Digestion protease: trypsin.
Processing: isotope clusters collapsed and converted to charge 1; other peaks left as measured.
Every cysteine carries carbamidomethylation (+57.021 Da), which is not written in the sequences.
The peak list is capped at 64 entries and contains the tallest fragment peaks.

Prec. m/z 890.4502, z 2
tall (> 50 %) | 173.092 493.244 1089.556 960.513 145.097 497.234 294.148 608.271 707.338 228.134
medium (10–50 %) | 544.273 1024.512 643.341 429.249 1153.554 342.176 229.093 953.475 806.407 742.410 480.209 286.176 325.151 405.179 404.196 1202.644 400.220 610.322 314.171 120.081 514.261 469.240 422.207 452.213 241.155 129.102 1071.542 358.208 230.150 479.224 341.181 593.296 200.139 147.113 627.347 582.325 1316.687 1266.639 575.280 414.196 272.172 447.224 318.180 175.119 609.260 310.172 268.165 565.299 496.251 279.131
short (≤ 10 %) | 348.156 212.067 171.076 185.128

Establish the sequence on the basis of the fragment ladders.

The precursor at m/z 890.4502, charge 2+, has a neutral mass of 1778.886 Da.

Reading the y ions from the C-terminus, with water plus a proton (19.018) as the start:
y1 147.113: +128.095 = K
y2 294.148: +147.035 = M(+15.99)
y3 422.207: +128.059 = Q
y4 493.244: +71.037 = A
y5 608.271: +115.027 = D
y6 707.338: +99.067 = V
y7 806.407: +99.069 = V
y8 953.475: +147.068 = F
y9 1024.512: +71.037 = A
y10 1153.554: +129.042 = E
y11 1266.639: +113.085 = L/I
Step from the last y ion to MH+: 513.25 = a gap of unknown composition

The b ladder begins at 1.007 (a proton) and is read from the N-terminus:
b2 173.092: +172.085 = possibly A + T
b3 286.176: +113.084 = L/I
b4 400.220: +114.044 = N
b5 514.261: +114.041 = N
b6 627.347: +113.086 = L/I

Putting the steps together: <gap 172.085>LNNLEAFVVDAQM(+15.99)K. This is not a full sequence. I and L are not distinguished.

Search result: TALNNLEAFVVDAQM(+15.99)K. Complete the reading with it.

- TA: calculated 172.085, observed 172.085
Whole peptide: calculated 1778.887 Da, measured 1778.886.

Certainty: 0.99
Ion assignments:
120.08 Imm-F
129.10 y1-18
145.10 a2
147.11 y1
173.09 b2
185.13 internal AL
200.14 internal LN-28
228.13 internal LN
229.09 internal NN
230.15 y2-64
268.17 b3-18
286.18 b3
294.15 y2
314.17 internal LEA
318.18 internal AFV
342.18 internal LNN
348.16 internal EAF
358.21 y3-64
400.22 b4
404.20 y3-18
405.18 y3-17
414.20 internal VDAQ
422.21 y3
447.22 internal EAFV
493.24 y4
496.25 b5-18
497.23 b5-17
514.26 b5
544.27 y5-64
608.27 y5
610.32 b6-17
627.35 b6
643.34 y6-64
707.34 y6
742.41 y7-64
806.41 y7
953.48 y8
960.51 y9-64
1024.51 y9
1089.56 y10-64
1153.55 y10
1202.64 y11-64
1266.64 y11
1316.69 y12-64